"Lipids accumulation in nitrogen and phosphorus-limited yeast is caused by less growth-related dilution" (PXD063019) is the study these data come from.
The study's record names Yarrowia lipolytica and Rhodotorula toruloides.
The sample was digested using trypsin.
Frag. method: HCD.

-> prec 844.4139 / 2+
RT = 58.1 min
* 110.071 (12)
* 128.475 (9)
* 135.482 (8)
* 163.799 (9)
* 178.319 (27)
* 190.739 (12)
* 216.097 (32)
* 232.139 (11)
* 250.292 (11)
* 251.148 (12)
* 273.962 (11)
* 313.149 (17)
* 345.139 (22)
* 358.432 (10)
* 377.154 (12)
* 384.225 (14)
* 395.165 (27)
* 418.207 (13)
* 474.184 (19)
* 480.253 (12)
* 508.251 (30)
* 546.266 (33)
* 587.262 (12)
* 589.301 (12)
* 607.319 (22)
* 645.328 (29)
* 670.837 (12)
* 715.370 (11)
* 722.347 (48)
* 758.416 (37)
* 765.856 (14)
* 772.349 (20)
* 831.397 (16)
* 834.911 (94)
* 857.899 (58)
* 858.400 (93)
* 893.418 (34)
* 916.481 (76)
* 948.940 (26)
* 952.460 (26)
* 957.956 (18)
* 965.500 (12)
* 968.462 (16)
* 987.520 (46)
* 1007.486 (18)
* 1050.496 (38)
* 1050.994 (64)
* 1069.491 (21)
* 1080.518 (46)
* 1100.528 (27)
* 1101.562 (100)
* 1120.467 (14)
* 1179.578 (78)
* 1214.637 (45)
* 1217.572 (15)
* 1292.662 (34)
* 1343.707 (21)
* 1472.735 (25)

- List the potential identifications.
  SQEELNAASLVQDAGR
Assignment confidence: firm
Not ruled out: none close

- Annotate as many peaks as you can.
  b2 = 216.097; y2 = 232.139; b3 = 345.139; y4 = 418.207; b4 = 474.184; y5 = 546.266; b5 = 587.262; y6 = 645.328; y7 = 758.416; b7 = 772.349; y9 = 916.481; y10 = 987.520; y11 = 1101.562; y12 = 1214.637; y13 = 1343.707; y14 = 1472.735

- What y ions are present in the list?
  y2, y4, y5, y6, y7, y9, y10, y11, y12, y13 and y14.

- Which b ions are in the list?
  b2, b3, b4, b5 and b7.

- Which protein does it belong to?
  non-specific serine/threonine protein kinase (FGENESH: predicted gene_13.12, A0A0K3CT02, Rhodotorula toruloides), residues 334 to 349.